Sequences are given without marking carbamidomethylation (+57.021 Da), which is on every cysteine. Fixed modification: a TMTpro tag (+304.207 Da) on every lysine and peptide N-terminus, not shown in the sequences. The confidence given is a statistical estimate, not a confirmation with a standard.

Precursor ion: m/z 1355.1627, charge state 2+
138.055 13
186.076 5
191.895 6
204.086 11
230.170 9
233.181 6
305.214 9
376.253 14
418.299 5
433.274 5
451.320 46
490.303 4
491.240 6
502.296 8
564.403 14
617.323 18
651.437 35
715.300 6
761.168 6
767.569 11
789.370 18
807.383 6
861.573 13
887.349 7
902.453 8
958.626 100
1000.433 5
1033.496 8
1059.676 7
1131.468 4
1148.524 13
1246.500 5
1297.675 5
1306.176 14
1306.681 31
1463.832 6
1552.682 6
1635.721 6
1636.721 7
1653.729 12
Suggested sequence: AGS[Phospho]DGDIMDSSTETPPISIK
ID confidence: 0.99
Chemical formula: C99[13C]14H188N23[15N]4O44PS
Cleavages seen: 13 of 19
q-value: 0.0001
From protein: Capping protein, Arp2/3 and myosin-I linker protein 2 (Carmil2, Q3V3V9)
Residues: 1132-1151
Species: Mus musculus
Measured neutral mass: 2708.311 Da
Order not fixed by the main ion series: S3-D4, G5-D6, S10-E13, P16-I17
Peak labels:
138.055 13 ?
186.076 5 ?
191.895 6 ?
204.086 11 ?
230.170 9 ?
233.181 6 ?
305.214 9 whole tag
376.253 14 b1
418.299 5 ?
433.274 5 b2
451.320 46 y1
490.303 4 ?
491.240 6 ?
502.296 8 b3-H3PO4
564.403 14 y2
617.323 18 b4-H3PO4
651.437 35 y3
715.300 6 b4
761.168 6 ?
767.569 11 ?
789.370 18 b6-H3PO4
807.383 6 ?
861.573 13 y5
887.349 7 b6
902.453 8 b7-H3PO4
958.626 100 y6
1000.433 5 b7
1033.496 8 b8-H3PO4
1059.676 7 y7
1131.468 4 b8
1148.524 13 b9-H3PO4
1246.500 5 b9
1297.675 5 ?
1306.176 14 precursor-H3PO4 2+
1306.681 31 precursor-H3PO4 2+ isotope
1463.832 6 y11
1552.682 6 b13-H3PO4
1635.721 6 ?
1636.721 7 ?
1653.729 12 b14-H3PO4

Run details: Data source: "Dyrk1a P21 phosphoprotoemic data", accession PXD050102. The biological source of the sample is Mus musculus. The sample: material: whole brain; time: postnatal day 21; extract: phosphopeptide immunoaffinity enrichment. For digestion, trypsin was used. The spectra come from Orbitrap Fusion, and fragmentation was by HCD.